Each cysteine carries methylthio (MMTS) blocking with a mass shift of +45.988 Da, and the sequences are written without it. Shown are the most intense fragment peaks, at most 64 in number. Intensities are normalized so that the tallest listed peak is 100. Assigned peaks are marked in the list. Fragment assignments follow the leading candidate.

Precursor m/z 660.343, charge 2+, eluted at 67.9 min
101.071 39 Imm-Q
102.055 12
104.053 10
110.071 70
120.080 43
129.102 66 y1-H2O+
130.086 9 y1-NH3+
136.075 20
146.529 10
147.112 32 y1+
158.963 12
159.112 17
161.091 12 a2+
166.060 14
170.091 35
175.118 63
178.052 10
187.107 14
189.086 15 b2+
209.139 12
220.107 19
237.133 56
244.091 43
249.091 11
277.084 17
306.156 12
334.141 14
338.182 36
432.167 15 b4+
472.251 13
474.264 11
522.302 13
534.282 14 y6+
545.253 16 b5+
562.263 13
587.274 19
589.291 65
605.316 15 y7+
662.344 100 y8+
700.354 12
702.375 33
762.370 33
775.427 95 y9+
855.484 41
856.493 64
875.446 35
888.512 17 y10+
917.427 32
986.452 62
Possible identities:
1. TSDQLLGAAGSATK [99%]
Chemical formula: C54H94N16O22
Monoisotopic mass: 1318.6729 Da
Explained intensity: 31%
Protein match: High-affinity glutamine permease (GNP1, P48813)
Cleavage: one end was not made by the enzyme
Order taken from the database: T1-S2, D3-Q4, A9-T13

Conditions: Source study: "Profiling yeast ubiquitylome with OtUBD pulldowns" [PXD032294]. The sample was taken from Saccharomyces cerevisiae. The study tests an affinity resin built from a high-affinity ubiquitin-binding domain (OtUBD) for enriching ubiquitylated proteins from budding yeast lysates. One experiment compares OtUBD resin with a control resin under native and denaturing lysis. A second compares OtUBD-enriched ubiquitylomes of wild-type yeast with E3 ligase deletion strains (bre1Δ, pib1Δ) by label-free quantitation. Experimental condition: material: whole cell lysate, affinity pulldown eluate; medium: YPD; time: mid-exponential phase. Digestion: trypsin. Data acquired on Q Exactive.